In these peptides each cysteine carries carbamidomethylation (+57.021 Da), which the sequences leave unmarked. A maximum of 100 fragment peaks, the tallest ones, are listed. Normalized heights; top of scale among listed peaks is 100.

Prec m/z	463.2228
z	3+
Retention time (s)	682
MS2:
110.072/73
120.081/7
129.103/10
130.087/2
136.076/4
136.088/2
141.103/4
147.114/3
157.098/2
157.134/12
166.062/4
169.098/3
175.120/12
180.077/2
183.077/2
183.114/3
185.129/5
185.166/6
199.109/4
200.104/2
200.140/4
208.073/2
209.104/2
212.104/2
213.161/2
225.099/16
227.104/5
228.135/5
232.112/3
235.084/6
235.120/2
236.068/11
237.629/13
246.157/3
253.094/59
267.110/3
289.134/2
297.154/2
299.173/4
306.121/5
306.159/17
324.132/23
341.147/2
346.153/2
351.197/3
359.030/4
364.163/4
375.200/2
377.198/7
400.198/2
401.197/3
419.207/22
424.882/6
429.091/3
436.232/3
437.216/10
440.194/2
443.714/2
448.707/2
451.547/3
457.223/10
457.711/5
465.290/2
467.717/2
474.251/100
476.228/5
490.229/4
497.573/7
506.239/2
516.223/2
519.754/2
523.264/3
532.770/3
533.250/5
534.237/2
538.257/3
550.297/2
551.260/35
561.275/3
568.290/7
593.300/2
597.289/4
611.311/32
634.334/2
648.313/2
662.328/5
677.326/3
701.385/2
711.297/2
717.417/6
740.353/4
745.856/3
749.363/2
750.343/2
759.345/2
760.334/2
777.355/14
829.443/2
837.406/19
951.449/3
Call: DHALNPEHPAMR
Confidence in the match: 0.99
Lower-ranked matches: nothing close
PTMs: none; Calculated mass: 1386.6463 Da; Share of listed intensity explained: 79%; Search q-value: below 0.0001; Observed mass: 1386.647 Da
Ion assignments: imm. H at 110.072 | PA-CO internal at 141.103 | AL-CO internal at 157.134 | PA internal at 169.098 | y1 at 175.120 | AL internal at 185.129 | PE-CO internal at 199.109 | LN-CO internal at 200.140 | HA internal at 209.104 | NP internal at 212.104 | a2 at 225.099 | PE internal at 227.104 | LN internal at 228.135 | b2-H2O at 235.084 | HP internal at 235.120 | y4++ at 237.629 | b2 at 253.094 | EH internal at 267.110 | y2-NH3 at 289.134 | ALN internal at 299.173 | b3-H2O at 306.121 | y2 at 306.159 | b3 at 324.132 | NPE internal at 341.147 | PEH-H2O internal at 346.153 | PEH internal at 364.163 | y3 at 377.198 | y7++ at 419.207 | y11+++ at 424.882 | HALN internal at 436.232 | b4 at 437.216 | b8-H2O++ at 448.707 | parent-H2O+++ at 457.223 | b8++ at 457.711 | y8-NH3++ at 467.717 | y4 at 474.251 | y8++ at 476.228 | b9++ at 506.239 | a5 at 523.264 | y9++ at 532.770 | b5-H2O at 533.250 | b5-NH3 at 534.237 | b5 at 551.260 | y10++ at 568.290 | y5 at 611.311 | b6 at 648.313 | y6 at 740.353 | a7 at 749.363 | b7-H2O at 759.345 | b7-NH3 at 760.334 | b7 at 777.355 | y7 at 837.406 | y8 at 951.449

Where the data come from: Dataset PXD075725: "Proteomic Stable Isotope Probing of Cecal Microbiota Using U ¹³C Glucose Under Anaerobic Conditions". Digested with trypsin. Instrument used: Orbitrap Fusion Lumos. Fragmentation used: HCD.